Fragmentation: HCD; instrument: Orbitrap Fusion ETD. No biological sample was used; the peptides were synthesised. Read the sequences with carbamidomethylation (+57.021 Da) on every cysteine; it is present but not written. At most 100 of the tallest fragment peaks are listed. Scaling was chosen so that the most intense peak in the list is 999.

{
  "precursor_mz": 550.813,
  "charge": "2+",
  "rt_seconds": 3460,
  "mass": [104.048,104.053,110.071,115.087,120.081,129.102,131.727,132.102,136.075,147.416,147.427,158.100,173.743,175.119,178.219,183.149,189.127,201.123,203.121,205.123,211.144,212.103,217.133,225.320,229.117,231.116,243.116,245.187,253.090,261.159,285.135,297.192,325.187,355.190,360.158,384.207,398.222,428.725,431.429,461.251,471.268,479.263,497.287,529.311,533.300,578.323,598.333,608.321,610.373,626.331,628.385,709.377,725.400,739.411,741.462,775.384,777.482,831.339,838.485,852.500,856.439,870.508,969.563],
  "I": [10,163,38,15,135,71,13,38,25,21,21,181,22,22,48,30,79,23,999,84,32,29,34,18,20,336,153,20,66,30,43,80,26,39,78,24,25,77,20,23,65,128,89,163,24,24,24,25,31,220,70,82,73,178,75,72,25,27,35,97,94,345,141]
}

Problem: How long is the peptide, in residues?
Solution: The peptide is 9 residues long.

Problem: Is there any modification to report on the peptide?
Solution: Nope.

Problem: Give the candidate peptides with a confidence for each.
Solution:
- MVELVHFLL | 99%

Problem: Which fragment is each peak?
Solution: imm. M (104.053), imm. H (110.071), imm. F (120.081), y1 (132.102), int VE-CO (201.123), a2 (203.121), int VE (229.117), b2 (231.116), y2 (245.187), int FL (261.159), int HF (285.135), b6²⁺ (355.190), b3 (360.158), int VHF (384.207), int HFL (398.222), b7²⁺ (428.725), int ELVH (479.263), int LVHF (497.287), y4 (529.311), y5 (628.385), b6 (709.377), y6 (741.462), y7-H2O (852.500), b7 (856.439), y7 (870.508), y8 (969.563)